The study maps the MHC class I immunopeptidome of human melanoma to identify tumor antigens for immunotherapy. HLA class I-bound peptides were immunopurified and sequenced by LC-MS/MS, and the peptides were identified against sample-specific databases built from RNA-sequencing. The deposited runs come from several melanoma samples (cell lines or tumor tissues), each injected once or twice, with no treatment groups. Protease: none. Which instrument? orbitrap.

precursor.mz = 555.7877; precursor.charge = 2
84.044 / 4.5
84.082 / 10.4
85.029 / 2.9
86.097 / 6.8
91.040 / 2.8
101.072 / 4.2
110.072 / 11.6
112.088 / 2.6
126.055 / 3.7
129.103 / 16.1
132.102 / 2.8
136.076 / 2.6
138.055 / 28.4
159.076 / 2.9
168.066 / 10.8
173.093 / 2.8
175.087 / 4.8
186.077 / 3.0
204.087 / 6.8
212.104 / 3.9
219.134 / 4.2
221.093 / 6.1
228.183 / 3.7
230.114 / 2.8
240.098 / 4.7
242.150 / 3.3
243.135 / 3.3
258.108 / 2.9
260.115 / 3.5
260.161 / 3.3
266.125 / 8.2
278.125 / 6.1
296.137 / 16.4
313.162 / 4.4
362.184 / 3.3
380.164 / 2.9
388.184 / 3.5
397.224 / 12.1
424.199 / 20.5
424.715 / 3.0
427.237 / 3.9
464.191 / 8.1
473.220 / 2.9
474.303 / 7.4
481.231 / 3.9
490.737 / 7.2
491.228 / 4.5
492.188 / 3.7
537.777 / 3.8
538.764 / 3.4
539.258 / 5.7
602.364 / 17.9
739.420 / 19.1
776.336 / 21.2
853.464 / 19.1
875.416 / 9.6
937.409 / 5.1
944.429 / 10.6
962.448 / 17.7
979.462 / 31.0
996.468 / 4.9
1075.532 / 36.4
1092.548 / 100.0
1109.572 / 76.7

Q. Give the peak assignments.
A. {"y1+": 132.10, "y2+": 219.13, "y4+": 474.30, "y5+": 602.36, "y6+": 739.42, "y7+": 853.46, "y7++": 427.24, "b2+": 258.11, "b8+": 979.46, "b2-H2O+": 240.10, "b4-NH3+": 492.19, "b6-NH3+": 776.34, "b6-H2O++": 388.18, "b7-NH3+": 875.42, "b8-NH3+": 962.45, "b8-H2O++": 481.23, "a1+": 101.07, "a2+": 230.11, "Imm-E-H2O": 84.04, "Imm-L/I": 86.10, "Imm-H": 110.07, "Imm-R-NH3": 112.09}

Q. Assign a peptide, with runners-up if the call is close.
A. QENHQRVSI
Conf.: 99%

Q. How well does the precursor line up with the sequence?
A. The theoretical value, m/z 555.7862, yields a relative error of +2.8 ppm.